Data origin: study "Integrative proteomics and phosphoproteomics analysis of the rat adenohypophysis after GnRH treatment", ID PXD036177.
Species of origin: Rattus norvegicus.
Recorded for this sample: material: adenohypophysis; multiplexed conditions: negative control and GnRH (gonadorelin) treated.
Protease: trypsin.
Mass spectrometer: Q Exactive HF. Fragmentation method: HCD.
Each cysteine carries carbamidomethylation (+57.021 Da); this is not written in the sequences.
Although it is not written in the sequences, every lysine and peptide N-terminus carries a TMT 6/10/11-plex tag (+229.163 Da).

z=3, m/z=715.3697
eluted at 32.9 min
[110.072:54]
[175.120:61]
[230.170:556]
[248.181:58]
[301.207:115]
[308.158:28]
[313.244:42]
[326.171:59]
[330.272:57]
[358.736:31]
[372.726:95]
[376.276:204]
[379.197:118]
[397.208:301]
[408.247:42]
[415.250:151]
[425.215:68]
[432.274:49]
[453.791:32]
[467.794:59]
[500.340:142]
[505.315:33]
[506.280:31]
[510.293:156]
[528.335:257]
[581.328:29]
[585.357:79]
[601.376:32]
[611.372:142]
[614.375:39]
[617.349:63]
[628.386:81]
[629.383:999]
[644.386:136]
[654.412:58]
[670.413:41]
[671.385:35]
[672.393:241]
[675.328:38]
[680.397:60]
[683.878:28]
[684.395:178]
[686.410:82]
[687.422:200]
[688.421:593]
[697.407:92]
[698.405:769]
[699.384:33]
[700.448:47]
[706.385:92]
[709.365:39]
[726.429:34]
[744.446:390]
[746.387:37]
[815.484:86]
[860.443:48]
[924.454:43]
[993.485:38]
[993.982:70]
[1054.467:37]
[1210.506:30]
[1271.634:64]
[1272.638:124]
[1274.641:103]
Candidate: KEFAPSDEELDSYR
Assignment confidence: 0.90
Modified residues: only the fixed ones | Chemical formula: C89[13C]8H148N20[15N]2O32 | Monoisotopic mass: 2143.0839 Da | Explained intensity: 13% | Bonds covered: 7 of 13 | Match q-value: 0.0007 | From protein: Sperm-associated antigen 7 (Spag7, A6HG90) | Position in protein: 109-122 | Measured neutral mass: 2143.087 Da | Residues the ladder does not order: K1-E2, P5-D7, L10-D11, S12-Y13
Peak assignments:
[110.072:54] (?)
[175.120:61] (y1)
[230.170:556] (tag ion)
[248.181:58] (?)
[301.207:115] (?)
[308.158:28] (?)
[313.244:42] (?)
[326.171:59] (?)
[330.272:57] (?)
[358.736:31] (b2²⁺)
[372.726:95] (?)
[376.276:204] (?)
[379.197:118] (?)
[397.208:301] (?)
[408.247:42] (?)
[415.250:151] (?)
[425.215:68] (y3)
[432.274:49] (b3²⁺)
[453.791:32] (?)
[467.794:59] (b4²⁺)
[500.340:142] (?)
[505.315:33] (?)
[506.280:31] (?)
[510.293:156] (?)
[528.335:257] (?)
[581.328:29] (?)
[585.357:79] (?)
[601.376:32] (?)
[611.372:142] (?)
[614.375:39] (?)
[617.349:63] (b7²⁺)
[628.386:81] (?)
[629.383:999] (?)
[644.386:136] (?)
[654.412:58] (?)
[670.413:41] (?)
[671.385:35] (?)
[672.393:241] (?)
[675.328:38] (?)
[680.397:60] (?)
[683.878:28] (?)
[684.395:178] (?)
[686.410:82] (?)
[687.422:200] (?)
[688.421:593] (?)
[697.407:92] (?)
[698.405:769] (?)
[699.384:33] (?)
[700.448:47] (?)
[706.385:92] (?)
[709.365:39] (precursor-H2O³⁺)
[726.429:34] (?)
[744.446:390] (?)
[746.387:37] (b9²⁺)
[815.484:86] (?)
[860.443:48] (b11²⁺)
[924.454:43] (?)
[993.485:38] (?)
[993.982:70] (?)
[1054.467:37] (?)
[1210.506:30] (y10)
[1271.634:64] (?)
[1272.638:124] (?)
[1274.641:103] (?)